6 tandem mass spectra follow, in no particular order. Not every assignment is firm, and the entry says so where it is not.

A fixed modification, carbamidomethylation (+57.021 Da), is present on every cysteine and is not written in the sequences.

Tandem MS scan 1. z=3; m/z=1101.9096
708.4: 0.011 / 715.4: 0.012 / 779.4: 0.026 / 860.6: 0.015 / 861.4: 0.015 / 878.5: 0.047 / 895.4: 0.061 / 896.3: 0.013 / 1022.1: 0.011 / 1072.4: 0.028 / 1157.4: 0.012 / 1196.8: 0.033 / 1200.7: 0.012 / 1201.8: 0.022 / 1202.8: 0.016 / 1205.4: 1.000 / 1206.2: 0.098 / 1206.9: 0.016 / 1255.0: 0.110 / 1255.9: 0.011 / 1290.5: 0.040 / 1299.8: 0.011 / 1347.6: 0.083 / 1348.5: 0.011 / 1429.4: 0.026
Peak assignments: {"b7-NH3": 779.4, "b8": 895.4, "b8+i": 896.3, "y22^2": 1205.4, "y23^2 or b23-H2O^2": 1255.0, "y25^2": 1347.6}
Peptide candidates:
- AFDNYNAVPPATGIVHQVNLEYLASVVHVR(+10.01) (prob. 0.60)

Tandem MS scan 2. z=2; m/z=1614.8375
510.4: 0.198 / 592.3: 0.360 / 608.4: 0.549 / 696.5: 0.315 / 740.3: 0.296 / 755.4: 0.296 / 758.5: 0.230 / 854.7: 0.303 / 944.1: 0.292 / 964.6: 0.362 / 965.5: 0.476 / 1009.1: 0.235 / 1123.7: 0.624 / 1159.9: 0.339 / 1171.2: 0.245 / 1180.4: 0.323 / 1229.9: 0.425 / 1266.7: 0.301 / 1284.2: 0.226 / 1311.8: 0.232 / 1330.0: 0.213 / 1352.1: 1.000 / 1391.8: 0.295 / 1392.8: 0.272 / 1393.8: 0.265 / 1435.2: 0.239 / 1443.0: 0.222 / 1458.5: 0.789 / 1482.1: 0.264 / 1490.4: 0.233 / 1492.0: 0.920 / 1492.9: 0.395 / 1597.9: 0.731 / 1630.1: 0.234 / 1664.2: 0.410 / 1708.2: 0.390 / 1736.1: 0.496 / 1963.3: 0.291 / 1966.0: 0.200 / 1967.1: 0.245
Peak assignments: {"b5-NH3": 510.4, "y5": 608.4, "b7-NH3": 740.3, "y16-H2O^2": 944.1, "y19^2": 1123.7, "y20-H2O^2": 1171.2, "y20^2": 1180.4, "y10": 1229.9, "y23^2": 1352.1, "y12": 1492.0, "y12+i": 1492.9, "y14": 1664.2}
Peptide candidates:
- QADVIMVLLPDEIQGDVYK(+8.01)NEIEPNLEK(+8.01) (prob. 0.90)
Monoisotopic mass: 3227.6606 Da
Protein's organism: Staphylococcus aureus

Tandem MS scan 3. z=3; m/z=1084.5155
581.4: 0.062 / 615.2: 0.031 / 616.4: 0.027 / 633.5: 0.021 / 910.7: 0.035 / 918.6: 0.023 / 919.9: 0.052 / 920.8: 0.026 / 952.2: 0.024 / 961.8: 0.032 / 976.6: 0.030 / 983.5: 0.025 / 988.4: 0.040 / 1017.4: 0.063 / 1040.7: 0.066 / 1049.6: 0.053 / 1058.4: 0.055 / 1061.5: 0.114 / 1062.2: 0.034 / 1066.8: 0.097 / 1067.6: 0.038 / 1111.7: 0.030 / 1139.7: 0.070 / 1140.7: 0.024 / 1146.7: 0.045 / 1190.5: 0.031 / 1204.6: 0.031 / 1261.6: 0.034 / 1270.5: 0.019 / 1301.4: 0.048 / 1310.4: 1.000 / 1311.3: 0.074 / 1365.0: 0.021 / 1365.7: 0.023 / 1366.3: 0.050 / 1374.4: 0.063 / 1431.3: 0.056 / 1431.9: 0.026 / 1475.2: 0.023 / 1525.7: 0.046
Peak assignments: {"y17^2": 1061.5, "y21^2": 1261.6, "y22^2 or b23^2": 1310.4, "y24^2": 1431.3}
Peptide candidates:
- AMTSNQPDDAVFNFSFEEGIQQYK(+8.01)PLMK(+8.01) (prob. 0.90)
Monoisotopic mass: 3250.5286 Da
Protein's organism: Staphylococcus aureus

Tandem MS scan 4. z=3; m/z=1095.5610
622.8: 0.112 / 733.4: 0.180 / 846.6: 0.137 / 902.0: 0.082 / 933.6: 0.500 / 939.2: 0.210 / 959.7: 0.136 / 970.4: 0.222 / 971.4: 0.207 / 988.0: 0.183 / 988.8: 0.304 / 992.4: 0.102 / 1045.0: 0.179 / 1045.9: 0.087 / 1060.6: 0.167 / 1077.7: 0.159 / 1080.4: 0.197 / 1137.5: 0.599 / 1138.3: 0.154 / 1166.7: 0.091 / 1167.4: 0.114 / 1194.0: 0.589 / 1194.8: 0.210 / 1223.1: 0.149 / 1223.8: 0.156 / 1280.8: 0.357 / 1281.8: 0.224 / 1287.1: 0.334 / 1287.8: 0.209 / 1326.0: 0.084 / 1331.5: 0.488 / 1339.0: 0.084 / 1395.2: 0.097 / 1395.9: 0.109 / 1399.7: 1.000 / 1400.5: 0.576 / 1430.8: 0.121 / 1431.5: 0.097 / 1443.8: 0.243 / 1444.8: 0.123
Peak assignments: {"y11^2": 622.8, "y16^2": 902.0, "y25^3": 933.6, "y17^2": 959.7, "y18^2": 988.0, "y19^2": 1045.0, "y20^2": 1080.4, "y21^2": 1137.5, "y22^2": 1194.0, "y23^2": 1287.1, "y25^2": 1399.7}
Peptide candidates:
- LEDQPQWIN(+0.98)ALGDFIQAVPERVDALVMSK as its M+1 isotope (prob. 0.85)
Monoisotopic mass: 3282.6595 Da
Protein's organism: Staphylococcus aureus

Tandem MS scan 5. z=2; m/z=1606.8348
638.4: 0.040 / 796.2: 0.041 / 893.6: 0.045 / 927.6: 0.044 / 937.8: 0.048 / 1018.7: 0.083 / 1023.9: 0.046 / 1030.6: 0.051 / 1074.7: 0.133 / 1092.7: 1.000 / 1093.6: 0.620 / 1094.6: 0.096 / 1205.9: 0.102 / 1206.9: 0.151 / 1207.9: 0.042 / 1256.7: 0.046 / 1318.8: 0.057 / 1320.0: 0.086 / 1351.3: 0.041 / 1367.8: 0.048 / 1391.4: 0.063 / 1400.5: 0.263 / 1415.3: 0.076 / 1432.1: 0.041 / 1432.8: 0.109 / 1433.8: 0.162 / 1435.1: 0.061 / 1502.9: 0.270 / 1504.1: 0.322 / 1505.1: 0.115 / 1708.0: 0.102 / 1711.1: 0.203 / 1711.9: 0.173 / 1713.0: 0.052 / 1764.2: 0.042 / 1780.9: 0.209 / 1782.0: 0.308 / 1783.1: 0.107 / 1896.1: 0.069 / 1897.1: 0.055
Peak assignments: {"a10": 927.6, "b10-H2O": 937.8, "b11-NH3 or y10-H2O": 1074.7, "y10": 1092.7, "y10+i": 1093.6, "y11": 1205.9, "y12": 1318.8, "y13": 1432.1, "b14": 1432.8, "y14": 1502.9, "b16": 1711.1, "b16+i": 1711.9, "y16": 1780.9, "b17": 1782.0, "b17+i": 1783.1, "y17": 1896.1, "y17+i": 1897.1}
Peptide candidates:
- VTVDVGIAEAK(+8.01)PEDYDALLIPGGFSPDHLR(+10.01) (prob. 0.60)

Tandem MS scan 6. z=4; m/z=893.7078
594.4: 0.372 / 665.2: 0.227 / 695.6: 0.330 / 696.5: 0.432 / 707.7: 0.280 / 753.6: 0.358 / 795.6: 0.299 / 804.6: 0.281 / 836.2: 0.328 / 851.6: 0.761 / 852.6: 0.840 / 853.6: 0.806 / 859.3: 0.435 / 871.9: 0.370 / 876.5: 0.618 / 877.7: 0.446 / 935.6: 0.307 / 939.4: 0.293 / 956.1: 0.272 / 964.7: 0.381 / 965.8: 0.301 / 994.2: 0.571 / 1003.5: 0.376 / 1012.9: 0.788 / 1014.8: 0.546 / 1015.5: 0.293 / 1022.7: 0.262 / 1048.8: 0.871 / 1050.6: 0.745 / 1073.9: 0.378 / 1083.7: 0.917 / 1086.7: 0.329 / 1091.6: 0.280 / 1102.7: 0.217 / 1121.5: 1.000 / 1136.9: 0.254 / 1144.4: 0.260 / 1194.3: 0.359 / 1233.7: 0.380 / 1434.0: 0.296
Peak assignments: {"y6": 594.4, "y7 or y13^2": 707.7, "b17^2": 851.6, "b27^3": 956.1, "y28^3": 1014.8, "y10": 1022.7, "b30^3": 1050.6, "b12": 1102.7, "b22^2": 1136.9, "y32^3": 1144.4, "b23^2": 1194.3}
Peptide candidates:
- AASSLTGDNATIPNHK(+8.01)DITDQLDYEGELGIVIGK(+8.01) (prob. 0.90)
Monoisotopic mass: 3570.8024 Da
Protein's organism: Staphylococcus aureus

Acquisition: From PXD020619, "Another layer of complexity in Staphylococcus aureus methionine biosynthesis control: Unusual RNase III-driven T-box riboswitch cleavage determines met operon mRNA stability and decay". Sample source (organism): Staphylococcus aureus subsp. aureus str. Newman. Protein cleavage by trypsin. MS2 resolution: low (0.5 m/z tolerance).